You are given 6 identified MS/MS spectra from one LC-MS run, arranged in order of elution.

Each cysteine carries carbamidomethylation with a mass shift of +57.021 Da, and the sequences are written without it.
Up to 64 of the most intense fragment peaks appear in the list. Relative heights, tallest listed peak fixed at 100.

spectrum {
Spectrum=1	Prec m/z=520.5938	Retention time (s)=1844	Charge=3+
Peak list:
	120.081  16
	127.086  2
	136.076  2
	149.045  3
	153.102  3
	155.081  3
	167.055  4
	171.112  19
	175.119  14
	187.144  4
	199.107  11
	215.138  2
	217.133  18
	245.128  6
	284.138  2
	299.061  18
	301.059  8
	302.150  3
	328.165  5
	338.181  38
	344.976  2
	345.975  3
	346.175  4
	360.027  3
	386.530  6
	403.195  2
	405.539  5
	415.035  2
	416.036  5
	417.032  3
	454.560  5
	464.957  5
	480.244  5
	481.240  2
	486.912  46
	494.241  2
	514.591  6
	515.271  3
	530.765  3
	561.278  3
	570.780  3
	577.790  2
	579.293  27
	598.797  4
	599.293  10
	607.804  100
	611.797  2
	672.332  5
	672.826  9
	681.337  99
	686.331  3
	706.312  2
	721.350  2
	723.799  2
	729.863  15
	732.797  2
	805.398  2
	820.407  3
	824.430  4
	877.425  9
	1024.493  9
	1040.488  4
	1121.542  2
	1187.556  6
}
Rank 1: TPFGPTHVNRTFEG
Probability: 90%
Mods: none
Precursor error: +4.3 ppm
Source protein: Radial spoke head protein 9 homolog (RSPH9, Q9H1X1)
Labelled peaks: 480.24 (y8^2), 530.77 (y9^2), 579.29 (y10^2), 607.80 (y11^2), 405.54 (y11^3), 681.34 (y12^2), 454.56 (y12^3), 729.86 (y13^2), 486.91 (y13^3), 199.11 (b2), 346.18 (b3), 403.20 (b4), 706.31 (y6-17), 805.40 (y7-17), 570.78 (y10-17^2), 598.80 (y11-18^2), 599.29 (y11-17^2), 672.33 (y12-18^2), 672.83 (y12-17^2), 721.35 (y13-17^2), 328.17 (b3-18), 171.11 (a2), 514.59 (prec-18^3), 127.09 (int(GP-28)), 155.08 (int(GP)), 217.13 (int(PF-28)), 245.13 (int(PF)), 302.15 (int(PFG)), 338.18 (int(THV)), 120.08 (immonium F)

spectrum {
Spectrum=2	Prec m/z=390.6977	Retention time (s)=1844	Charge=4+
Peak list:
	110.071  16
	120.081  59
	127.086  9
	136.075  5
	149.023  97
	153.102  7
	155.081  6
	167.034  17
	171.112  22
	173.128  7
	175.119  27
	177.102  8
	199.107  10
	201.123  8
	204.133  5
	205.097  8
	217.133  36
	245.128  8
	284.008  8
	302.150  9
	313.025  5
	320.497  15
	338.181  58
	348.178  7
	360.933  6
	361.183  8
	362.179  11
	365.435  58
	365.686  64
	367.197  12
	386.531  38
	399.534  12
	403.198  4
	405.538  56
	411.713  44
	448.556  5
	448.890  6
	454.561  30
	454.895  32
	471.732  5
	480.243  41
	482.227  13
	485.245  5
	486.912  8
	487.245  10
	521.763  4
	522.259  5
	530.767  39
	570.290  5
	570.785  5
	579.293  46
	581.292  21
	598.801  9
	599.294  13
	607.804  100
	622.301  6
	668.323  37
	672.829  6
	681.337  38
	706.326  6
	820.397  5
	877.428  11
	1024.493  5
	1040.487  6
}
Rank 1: TPFGPTHVNRTFEG
Probability: 90%
Mods: none
Precursor error: +5.7 ppm
Source protein: Radial spoke head protein 9 homolog (RSPH9, Q9H1X1)
Labelled peaks: 362.18 (y6^2), 411.71 (y7^2), 480.24 (y8^2), 320.50 (y8^3), 530.77 (y9^2), 579.29 (y10^2), 386.53 (y10^3), 607.80 (y11^2), 405.54 (y11^3), 681.34 (y12^2), 454.56 (y12^3), 486.91 (y13^3), 365.44 (y13^4), 199.11 (b2), 403.20 (b4), 706.33 (y6-17), 471.73 (y8-17^2), 521.76 (y9-18^2), 522.26 (y9-17^2), 570.29 (y10-18^2), 570.79 (y10-17^2), 598.80 (y11-18^2), 599.29 (y11-17^2), 672.83 (y12-17^2), 171.11 (a2), 127.09 (int(GP-28)), 155.08 (int(GP)), 177.10 (int(FG-28)), 205.10 (int(FG)), 217.13 (int(PF-28)), 245.13 (int(PF)), 302.15 (int(PFG)), 110.07 (immonium H), 120.08 (immonium F), 365.69 (y13^4 13C), 454.90 (y12^3 13C), 487.25 (y13^3 13C)

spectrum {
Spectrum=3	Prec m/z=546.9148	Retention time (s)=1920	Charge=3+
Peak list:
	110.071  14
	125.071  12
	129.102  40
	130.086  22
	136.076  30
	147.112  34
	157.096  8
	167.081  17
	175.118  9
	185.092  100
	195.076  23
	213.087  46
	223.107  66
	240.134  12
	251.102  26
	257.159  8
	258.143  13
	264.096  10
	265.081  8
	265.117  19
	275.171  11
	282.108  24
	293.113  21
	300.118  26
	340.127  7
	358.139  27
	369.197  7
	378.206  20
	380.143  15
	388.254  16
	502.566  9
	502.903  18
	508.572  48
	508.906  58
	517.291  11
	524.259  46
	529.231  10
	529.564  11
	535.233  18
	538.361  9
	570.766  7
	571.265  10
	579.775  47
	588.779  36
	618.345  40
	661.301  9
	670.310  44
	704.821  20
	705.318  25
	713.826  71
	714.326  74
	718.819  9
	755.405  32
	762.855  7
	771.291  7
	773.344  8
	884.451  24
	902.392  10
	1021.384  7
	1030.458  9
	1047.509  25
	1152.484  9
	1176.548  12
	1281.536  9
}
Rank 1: DPSYEYEHTELQK
Probability: 99%
Mods: none
Precursor error: +1.0 ppm
Source protein: Radial spoke head protein 9 homolog (RSPH9, Q9H1X1)
Labelled peaks: 147.11 (y1), 275.17 (y2), 388.25 (y3), 618.35 (y5), 755.41 (y6), 378.21 (y6^2), 884.45 (y7), 1047.51 (y8), 524.26 (y8^2), 1176.55 (y9), 588.78 (y9^2), 670.31 (y10^2), 713.83 (y11^2), 508.57 (y12^3), 213.09 (b2), 300.12 (b3), 1021.38 (b8), 129.10 (y1-18), 130.09 (y1-17), 257.16 (y2-18), 258.14 (y2-17), 369.20 (y6-18^2), 579.78 (y9-18^2), 661.30 (y10-18^2), 704.82 (y11-18^2), 705.32 (y11-17^2), 195.08 (b2-18), 282.11 (b3-18), 185.09 (a2), 223.11 (int(SY-28)), 251.10 (int(SY)), 265.12 (int(YE-28)), 293.11 (int(YE)), 380.14 (int(SYE)), 110.07 (immonium H), 136.08 (immonium Y), 508.91 (y12^3 13C), 714.33 (y11^2 13C)

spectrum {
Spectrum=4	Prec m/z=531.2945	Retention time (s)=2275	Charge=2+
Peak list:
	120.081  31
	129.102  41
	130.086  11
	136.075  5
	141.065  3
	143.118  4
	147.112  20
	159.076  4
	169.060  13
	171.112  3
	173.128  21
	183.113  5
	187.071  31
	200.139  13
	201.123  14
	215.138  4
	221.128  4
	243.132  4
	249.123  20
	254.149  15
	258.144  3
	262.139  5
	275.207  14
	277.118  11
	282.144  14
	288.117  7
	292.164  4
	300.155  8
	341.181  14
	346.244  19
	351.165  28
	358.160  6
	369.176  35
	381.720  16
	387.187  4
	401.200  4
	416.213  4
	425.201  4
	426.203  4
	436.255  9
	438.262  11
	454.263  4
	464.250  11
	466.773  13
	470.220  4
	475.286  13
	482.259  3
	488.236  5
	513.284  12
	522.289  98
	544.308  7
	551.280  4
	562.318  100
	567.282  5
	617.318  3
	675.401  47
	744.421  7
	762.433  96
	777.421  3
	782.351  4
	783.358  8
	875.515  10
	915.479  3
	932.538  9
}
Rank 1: EGLSLSEAKK
Probability: 99%
Mods: none
Precursor error: -1.9 ppm
Source protein: Radial spoke head protein 9 homolog (RSPH9, Q9H1X1)
Labelled peaks: 147.11 (y1), 275.21 (y2), 346.24 (y3), 475.29 (y4), 562.32 (y5), 675.40 (y6), 762.43 (y7), 381.72 (y7^2), 875.52 (y8), 438.26 (y8^2), 932.54 (y9), 466.77 (y9^2), 187.07 (b2), 300.16 (b3), 387.19 (b4), 915.48 (b9), 129.10 (y1-18), 130.09 (y1-17), 544.31 (y5-18), 744.42 (y7-18), 169.06 (b2-18), 282.14 (b3-18), 369.18 (b4-18), 482.26 (b5-18), 159.08 (a2), 522.29 (prec-18^2), 143.12 (int(GL-28)), 171.11 (int(GL)), 173.13 (int(LS-28)), 183.11 (int(LS-18)), 200.14 (int(AK)), 201.12 (int(LS)), 258.14 (int(GLS)), 288.12 (int(SEA)), 401.20 (int(LSEA)), 416.21 (int(SEAK))

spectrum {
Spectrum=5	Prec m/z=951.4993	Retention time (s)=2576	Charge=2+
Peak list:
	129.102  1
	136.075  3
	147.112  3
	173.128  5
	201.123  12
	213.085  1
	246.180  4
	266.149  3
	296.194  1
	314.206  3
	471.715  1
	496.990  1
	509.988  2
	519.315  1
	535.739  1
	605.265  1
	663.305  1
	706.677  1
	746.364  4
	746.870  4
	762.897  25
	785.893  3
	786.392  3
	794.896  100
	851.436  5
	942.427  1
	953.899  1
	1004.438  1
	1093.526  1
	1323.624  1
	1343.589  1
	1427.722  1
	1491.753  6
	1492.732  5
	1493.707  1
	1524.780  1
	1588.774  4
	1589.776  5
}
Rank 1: SLLPPATEEM(+15.99)VAQSSVVK
Probability: 90%
Mods: oxidation on M10
Precursor error: +1.3 ppm
Source protein: Radial spoke head protein 9 homolog (RSPH9, Q9H1X1)
Labelled peaks: 147.11 (y1), 246.18 (y2), 519.32 (y5), 1323.62 (y12), 1491.75 (y14), 746.36 (y14^2), 1588.77 (y15), 794.90 (y15^2), 851.44 (y16^2), 201.12 (b2), 314.21 (b3), 129.10 (y1-18), 1427.72 (y14-64), 1524.78 (y15-64), 762.90 (y15-64^2), 785.89 (y15-18^2), 786.39 (y15-17^2), 296.19 (b3-18), 173.13 (a2), 266.15 (int(PPA)), 746.87 (y14^2 13C), 1589.78 (y15 13C)

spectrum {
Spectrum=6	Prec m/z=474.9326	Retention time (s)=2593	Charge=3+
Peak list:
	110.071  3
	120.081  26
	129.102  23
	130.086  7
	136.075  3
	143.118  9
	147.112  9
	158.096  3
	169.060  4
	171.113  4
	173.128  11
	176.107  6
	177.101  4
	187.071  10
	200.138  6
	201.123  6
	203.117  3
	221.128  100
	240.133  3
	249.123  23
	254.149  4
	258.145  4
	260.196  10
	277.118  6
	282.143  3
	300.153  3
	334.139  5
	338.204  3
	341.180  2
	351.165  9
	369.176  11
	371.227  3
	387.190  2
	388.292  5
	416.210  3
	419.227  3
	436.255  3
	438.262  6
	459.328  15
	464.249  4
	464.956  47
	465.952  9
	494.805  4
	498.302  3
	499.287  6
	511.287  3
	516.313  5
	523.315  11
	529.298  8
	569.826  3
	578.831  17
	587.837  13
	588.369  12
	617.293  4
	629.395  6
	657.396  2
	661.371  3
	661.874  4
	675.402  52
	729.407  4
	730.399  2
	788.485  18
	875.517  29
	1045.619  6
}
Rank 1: TFEGLSLSEAKKL
Probability: 99%
Mods: none
Precursor error: -0.4 ppm
Source protein: Radial spoke head protein 9 homolog (RSPH9, Q9H1X1)
Labelled peaks: 260.20 (y2), 388.29 (y3), 459.33 (y4), 588.37 (y5), 675.40 (y6), 338.20 (y6^2), 788.49 (y7), 875.52 (y8), 438.26 (y8^2), 494.81 (y9^2), 1045.62 (y10), 523.32 (y10^2), 587.84 (y11^2), 661.37 (y12^2), 249.12 (b2), 657.40 (y6-18), 578.83 (y11-18^2), 617.29 (b6-18), 221.13 (a2), 143.12 (int(GL-28)), 169.06 (int(EG-18)), 171.11 (int(GL)), 173.13 (int(LS-28)), 187.07 (int(EG)), 200.14 (int(AK)), 201.12 (int(LS)), 240.13 (int(GLS-18)), 258.15 (int(GLS)), 277.12 (int(FE)), 282.14 (int(EGL-18)), 300.15 (int(EGL)), 334.14 (int(FEG)), 371.23 (int(GLSL)), 416.21 (int(SEAK)), 120.08 (immonium F), 661.87 (y12^2 13C)

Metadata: organism=Homo sapiens. For these spectra the fragmentation method was HCD.